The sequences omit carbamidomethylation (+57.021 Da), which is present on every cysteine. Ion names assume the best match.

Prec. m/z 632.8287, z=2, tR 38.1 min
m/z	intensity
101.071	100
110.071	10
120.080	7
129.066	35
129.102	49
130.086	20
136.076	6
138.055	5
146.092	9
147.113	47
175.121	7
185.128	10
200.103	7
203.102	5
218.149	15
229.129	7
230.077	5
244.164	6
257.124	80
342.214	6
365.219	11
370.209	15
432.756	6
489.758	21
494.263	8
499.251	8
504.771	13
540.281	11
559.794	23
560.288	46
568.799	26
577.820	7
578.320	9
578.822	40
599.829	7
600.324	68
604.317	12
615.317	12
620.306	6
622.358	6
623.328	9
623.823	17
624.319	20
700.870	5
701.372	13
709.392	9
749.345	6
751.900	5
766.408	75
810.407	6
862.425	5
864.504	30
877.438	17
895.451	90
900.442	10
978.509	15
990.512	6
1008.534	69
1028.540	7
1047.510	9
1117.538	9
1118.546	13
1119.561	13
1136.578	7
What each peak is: 147.11 -> y1, 218.15 -> y2, 365.22 -> y3, 494.26 -> y4, 622.36 -> y5, 709.39 -> y6, 766.41 -> y7, 895.45 -> y8, 1008.53 -> y9, 504.77 -> y9(2+), 568.80 -> y10(2+), 604.32 -> y11(2+), 129.07 -> b2, 257.12 -> b3, 370.21 -> b4, 499.25 -> b5, 900.44 -> b9, 1047.51 -> b10, 1118.55 -> b11, 129.10 -> y1-H2O, 130.09 -> y1-NH3, 877.44 -> y8-H2O, 1119.56 -> y10-NH3, 559.79 -> y10-H2O(2+), 560.29 -> y10-NH3(2+), 101.07 -> a2, 229.13 -> a3, 342.21 -> a4, 623.82 -> precursor-H2O(2+), 624.32 -> precursor-NH3(2+), 200.10 -> AQ internal, 120.08 -> immonium F
Candidates, best first:
* GAQLEGSKEFAK, probability 0.99
Share of listed intensity explained: 70%
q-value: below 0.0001
Observed mass: 1263.643 Da

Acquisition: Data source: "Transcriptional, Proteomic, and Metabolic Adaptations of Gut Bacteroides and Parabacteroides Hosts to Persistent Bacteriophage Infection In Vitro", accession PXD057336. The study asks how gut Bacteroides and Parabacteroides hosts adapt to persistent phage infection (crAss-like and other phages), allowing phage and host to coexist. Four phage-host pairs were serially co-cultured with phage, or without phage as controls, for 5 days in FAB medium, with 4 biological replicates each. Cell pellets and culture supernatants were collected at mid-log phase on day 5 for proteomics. Digestion enzyme: trypsin. Acquisition details: instrument Orbitrap Exploris 480, fragmentation HCD.